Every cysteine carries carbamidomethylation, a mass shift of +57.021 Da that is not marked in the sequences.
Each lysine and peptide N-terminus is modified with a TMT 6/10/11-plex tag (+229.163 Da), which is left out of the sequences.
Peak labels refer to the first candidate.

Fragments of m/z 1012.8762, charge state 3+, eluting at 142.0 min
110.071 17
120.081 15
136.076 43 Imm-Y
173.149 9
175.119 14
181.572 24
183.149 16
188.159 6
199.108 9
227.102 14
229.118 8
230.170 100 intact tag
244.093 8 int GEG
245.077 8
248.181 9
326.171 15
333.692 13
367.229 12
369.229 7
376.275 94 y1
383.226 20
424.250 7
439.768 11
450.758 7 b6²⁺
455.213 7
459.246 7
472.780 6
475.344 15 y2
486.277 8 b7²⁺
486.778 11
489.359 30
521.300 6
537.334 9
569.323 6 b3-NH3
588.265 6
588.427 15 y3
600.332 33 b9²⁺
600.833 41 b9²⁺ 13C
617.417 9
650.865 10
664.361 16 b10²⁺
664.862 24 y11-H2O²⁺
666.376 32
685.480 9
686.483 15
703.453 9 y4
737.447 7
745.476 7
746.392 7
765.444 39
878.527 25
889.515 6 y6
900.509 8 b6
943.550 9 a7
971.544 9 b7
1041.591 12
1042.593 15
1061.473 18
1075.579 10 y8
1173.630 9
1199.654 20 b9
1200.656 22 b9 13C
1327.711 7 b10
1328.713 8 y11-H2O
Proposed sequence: RAEISNAIDQYVTGTIGEGEDLVK
Estimated confidence: very likely
Competing matches: nothing close
Elemental formula: C126[13C]8H220N32[15N]2O45; Theoretical neutral mass: 3035.6181 Da; Precursor error: -3.7 ppm; Share of listed intensity explained: 49%; Backbone bonds with an ion: 10 of 23; Measured neutral mass: 3035.607 Da; Residues whose order the peaks leave open: R1-N6, I8-D9, Y11-I16, G17-E18, G19-E20
Probably mixed in: HGLEVIYMIEPIDEYCVQQLK (3+), giving 424.250 b2 | 489.359 y2 | 537.334 b3 | 617.417 y3 | 666.376 b4 | 745.476 y4 | 765.444 b5 | 878.527 b6 | 1041.591 b7

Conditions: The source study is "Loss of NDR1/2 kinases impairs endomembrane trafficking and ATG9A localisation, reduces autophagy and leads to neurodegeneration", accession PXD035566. Biological source: Mus musculus. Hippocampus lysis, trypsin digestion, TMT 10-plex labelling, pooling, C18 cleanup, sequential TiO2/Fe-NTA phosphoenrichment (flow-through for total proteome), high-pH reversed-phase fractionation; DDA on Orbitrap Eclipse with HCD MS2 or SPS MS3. Sample conditions: strain: C57BL/6J background; material: hippocampus; time: postnatal day 20; extract: total proteome (phospho-enrichment flow-through), high-pH reversed-phase fraction; tmt mix: 5 control and 5 Ndr1/2 double knockout hippocampi; fraction: high-pH fraction 4. Proteolysis: trypsin. The peptide ions were fragmented by HCD; the mass spectrometer was Orbitrap Eclipse.